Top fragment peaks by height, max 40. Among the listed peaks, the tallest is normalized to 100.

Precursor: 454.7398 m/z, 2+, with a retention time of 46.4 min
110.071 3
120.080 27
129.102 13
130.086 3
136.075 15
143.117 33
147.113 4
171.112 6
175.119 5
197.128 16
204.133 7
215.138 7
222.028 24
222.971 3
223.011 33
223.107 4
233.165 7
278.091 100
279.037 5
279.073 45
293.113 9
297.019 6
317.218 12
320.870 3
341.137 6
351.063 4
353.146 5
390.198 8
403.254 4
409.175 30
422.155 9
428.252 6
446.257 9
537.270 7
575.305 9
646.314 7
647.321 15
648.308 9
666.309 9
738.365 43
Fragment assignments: 147.113 y(1) +K; 204.133 y(2) +G; 317.218 y(3) +L; 446.257 y(4) +E; 575.305 y(5) +E; 738.365 y(6) +Y; 171.112 b(2) +AV; 129.102 y(1)-H2O; 130.086 y(1)-NH3; 428.252 y(4)-H2O; 143.117 a(2); 422.155 internal-YEE; 136.075 imm Y
Peptide call: AVYEELGK - secure, 99%
Mods: none | Monoisotopic mass: 907.4651 Da | Intensity explained: 30% | Cleavages seen: 6 of 7

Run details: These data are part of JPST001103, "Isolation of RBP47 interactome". The sample comes from Arabidopsis thaliana. Experimental condition: material: leaf; extract: anti-GFP immunoprecipitate, on-bead tryptic digest. The protease used was trypsin. The mass spectrometer was LTQ Orbitrap.